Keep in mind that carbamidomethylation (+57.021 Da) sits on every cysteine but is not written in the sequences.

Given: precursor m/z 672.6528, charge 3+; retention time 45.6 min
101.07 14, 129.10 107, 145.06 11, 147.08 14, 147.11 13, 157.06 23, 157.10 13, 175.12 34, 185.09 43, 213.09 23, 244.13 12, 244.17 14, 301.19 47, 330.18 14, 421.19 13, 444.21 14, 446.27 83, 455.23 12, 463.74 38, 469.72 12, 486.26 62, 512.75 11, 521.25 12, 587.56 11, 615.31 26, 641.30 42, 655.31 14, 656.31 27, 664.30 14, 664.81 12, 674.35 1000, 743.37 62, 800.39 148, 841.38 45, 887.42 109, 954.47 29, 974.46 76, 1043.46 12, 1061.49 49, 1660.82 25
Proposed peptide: DPSKNQGGGLSSSGAGEGQGPK picked at isotope +1
Confidence in the match: fairly confident
Runners-up: none
Modifications: none
Calculated monoisotopic mass: 2013.9352 Da
Cleavages seen: 12 of 21
From protein: Bifunctional glutamate/proline--tRNA ligase (EPRS1, P07814)
Location: 988-1009
Taxon: Homo sapiens
Neutral mass: 2014.937 Da (M+1 peak)
Labelled peaks:
101.07 14 (imm Q), 129.10 107 (y1-H2O+), 145.06 11 (unknown), 147.08 14 (unknown), 147.11 13 (y1+), 157.06 23 (unknown), 157.10 13 (unknown), 175.12 34 (unknown), 185.09 43 (a2+), 213.09 23 (b2+), 244.13 12 (unknown), 244.17 14 (y2+), 301.19 47 (y3+), 330.18 14 (SKN internal), 421.19 13 (b9++), 444.21 14 (y10++), 446.27 83 (unknown), 455.23 12 (unknown), 463.74 38 (unknown), 469.72 12 (unknown), 486.26 62 (y5+), 512.75 11 (b11-NH3++), 521.25 12 (b11++), 587.56 11 (unknown), 615.31 26 (y6+), 641.30 42 (unknown), 655.31 14 (y7-NH3+), 656.31 27 (y7-NH3+ isotope), 664.30 14 (unknown), 664.81 12 (y16-NH3++), 674.35 1000 (unknown), 743.37 62 (y8+), 800.39 148 (y9+), 841.38 45 (b9+), 887.42 109 (y10+), 954.47 29 (b10+), 974.46 76 (y11+), 1043.46 12 (y12-H2O+), 1061.49 49 (y12+), 1660.82 25 (unknown)

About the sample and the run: Derived from Homo sapiens. The sample: strain: primary erythroid progenitor (CFU-E) cells; material: whole cell lysate; clinical group: healthy donor; treatment: unstimulated, growth factor deprived; method: label-free LC-MS/MS, Q Exactive. Proteolytic enzyme: trypsin. For these spectra the fragmentation method was HCD.